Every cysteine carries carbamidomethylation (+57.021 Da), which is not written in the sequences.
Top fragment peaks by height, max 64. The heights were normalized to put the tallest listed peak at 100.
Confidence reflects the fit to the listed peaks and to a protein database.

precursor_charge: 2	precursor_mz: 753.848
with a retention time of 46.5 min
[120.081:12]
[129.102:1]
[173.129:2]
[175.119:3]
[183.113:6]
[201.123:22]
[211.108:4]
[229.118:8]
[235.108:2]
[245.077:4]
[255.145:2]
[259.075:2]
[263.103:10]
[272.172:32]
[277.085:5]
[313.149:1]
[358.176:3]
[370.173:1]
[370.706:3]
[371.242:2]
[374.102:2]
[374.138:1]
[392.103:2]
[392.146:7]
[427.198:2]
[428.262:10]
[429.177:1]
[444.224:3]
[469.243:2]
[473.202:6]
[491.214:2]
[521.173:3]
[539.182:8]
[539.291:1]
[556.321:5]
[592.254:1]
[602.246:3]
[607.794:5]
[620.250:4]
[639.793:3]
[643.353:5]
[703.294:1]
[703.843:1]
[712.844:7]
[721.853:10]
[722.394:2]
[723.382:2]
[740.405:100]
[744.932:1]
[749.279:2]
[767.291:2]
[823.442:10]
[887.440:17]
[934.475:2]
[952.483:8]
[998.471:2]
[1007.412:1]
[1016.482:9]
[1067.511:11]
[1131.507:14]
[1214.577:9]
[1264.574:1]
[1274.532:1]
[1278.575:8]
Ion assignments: 175.119 -> y1; 272.172 -> y2; 371.242 -> y3; 428.262 -> y4; 556.321 -> y5; 643.353 -> y6; 740.405 -> y7; 370.706 -> y7^2; 887.440 -> y8; 444.224 -> y8^2; 1016.482 -> y9; 1131.507 -> y10; 1278.575 -> y11; 639.793 -> y11^2; 229.118 -> b2; 491.214 -> b4; 767.291 -> b6; 255.145 -> y2-NH3; 539.291 -> y5-NH3; 722.394 -> y7-H2O; 723.382 -> y7-NH3; 823.442 -> y8-CH4SO; 952.483 -> y9-CH4SO; 998.471 -> y9-H2O; 1067.511 -> y10-CH4SO; 1214.577 -> y11-CH4SO; 607.794 -> y11-CH4SO^2; 211.108 -> b2-H2O; 358.176 -> b3-H2O; 473.202 -> b4-H2O; 602.246 -> b5-H2O; 703.294 -> b6-CH4SO; 749.279 -> b6-H2O; 201.123 -> a2; 721.853 -> prec-CH4SO^2; 235.108 -> internal FD-CO; 245.077 -> internal DE; 259.075 -> internal EM[+15.9949]-H2O; 263.103 -> internal FD; 277.085 -> internal EM[+15.9949]; 313.149 -> internal PSQ; 370.173 -> internal PSQG; 374.138 -> internal EM[+15.9949]P; 392.146 -> internal FDE; 469.243 -> internal PSQGV; 539.182 -> internal FDEM[+15.9949]; 120.081 -> immonium F
Candidate sequences: {"EVFDEM[+15.9949]PSQGVPR": "very strong"}
Matched intensity: 91%
Cleavages seen: 11 of 12
Protein's organism: Pisum sativum
Order not shown by the fragments: E1-V2

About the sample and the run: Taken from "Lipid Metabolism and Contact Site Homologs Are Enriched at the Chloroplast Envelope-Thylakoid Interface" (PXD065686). The biological source of the sample is Lathyrus oleraceus. The sample: material: chloroplast membrane fraction; extract: sucrose gradient membrane fraction, in-gel tryptic digest. The sample was digested using trypsin. The peptides were measured on Orbitrap Eclipse.